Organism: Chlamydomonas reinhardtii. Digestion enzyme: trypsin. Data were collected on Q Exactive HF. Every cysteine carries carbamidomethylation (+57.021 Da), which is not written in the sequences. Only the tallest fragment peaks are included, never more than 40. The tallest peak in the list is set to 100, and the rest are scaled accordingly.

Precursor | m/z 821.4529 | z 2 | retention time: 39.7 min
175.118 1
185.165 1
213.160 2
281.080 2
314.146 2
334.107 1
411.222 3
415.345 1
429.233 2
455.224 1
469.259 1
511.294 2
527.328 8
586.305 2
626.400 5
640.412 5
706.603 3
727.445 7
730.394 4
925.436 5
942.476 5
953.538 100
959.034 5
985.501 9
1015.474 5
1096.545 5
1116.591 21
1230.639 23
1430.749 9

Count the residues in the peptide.
It has 15 residues.

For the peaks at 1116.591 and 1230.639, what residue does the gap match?
The gap amounts to 114.048; the matching residue is asparagine (N) at residue mass 114.043.

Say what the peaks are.
175.118 = y1 | 185.165 = a2 | 213.160 = b2 | 314.146 = int(AQN) | 626.400 = y6 | 727.445 = y7 | 953.538 = y9 | 1096.545 = b10-NH3 | 1116.591 = y10 | 1230.639 = y11

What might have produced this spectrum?
1. VLAQNYPETPGLAIR [firm]

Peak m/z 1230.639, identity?
The ion y11 gives the peak at m/z 1230.639; it corresponds to the last 11 residues (NYPETPGLAIR), charge 1+.

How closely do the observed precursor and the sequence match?
The calculated m/z is 821.4516, so the error is +1.6 ppm.